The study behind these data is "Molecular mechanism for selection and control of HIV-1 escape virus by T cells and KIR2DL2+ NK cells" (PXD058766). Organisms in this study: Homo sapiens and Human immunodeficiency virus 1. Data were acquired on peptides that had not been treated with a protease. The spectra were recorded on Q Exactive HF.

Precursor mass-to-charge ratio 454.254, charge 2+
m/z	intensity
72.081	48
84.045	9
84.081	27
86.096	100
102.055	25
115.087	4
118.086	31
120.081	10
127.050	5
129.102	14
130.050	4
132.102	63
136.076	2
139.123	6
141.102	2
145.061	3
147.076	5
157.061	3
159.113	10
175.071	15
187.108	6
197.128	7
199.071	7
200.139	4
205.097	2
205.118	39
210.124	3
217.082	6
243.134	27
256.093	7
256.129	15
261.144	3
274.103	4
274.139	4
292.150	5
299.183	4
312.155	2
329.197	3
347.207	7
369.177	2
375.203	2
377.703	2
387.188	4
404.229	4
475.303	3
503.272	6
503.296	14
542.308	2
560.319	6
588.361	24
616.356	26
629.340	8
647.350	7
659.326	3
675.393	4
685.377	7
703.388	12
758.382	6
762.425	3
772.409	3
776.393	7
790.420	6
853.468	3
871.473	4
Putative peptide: AARFGISSV
Chance of being right: 99%
Alternative assignments: none in contention
Theoretical neutral mass: 906.4923 Da
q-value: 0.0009
Protein's organism: Homo sapiens
Order not shown by the fragments: A1-R3, F4-G5
What each peak is:
72.08 imm V
86.10 imm L/I
115.09 a2
118.09 y1
120.08 imm F
147.08 int(SS-28)
157.06 int(SS-18)
175.07 int(SS)
187.11 y2-18
205.10 int(FG)
205.12 y2
243.13 b5-18^2+
274.14 y3-18
292.15 y3
299.18 b3
503.27 b5
588.36 a6
616.36 b6
675.39 a7
685.38 b7-18
703.39 b7
762.43 a8
772.41 b8-18
790.42 b8
Looks chimeric with: KAFGVGSEL/2 at m/z 454.25, with y1 132.10, b2 200.14, y2 261.14, b3 347.21, b4 404.23, b5 503.30, b6 560.32, b7 647.35, b8 776.39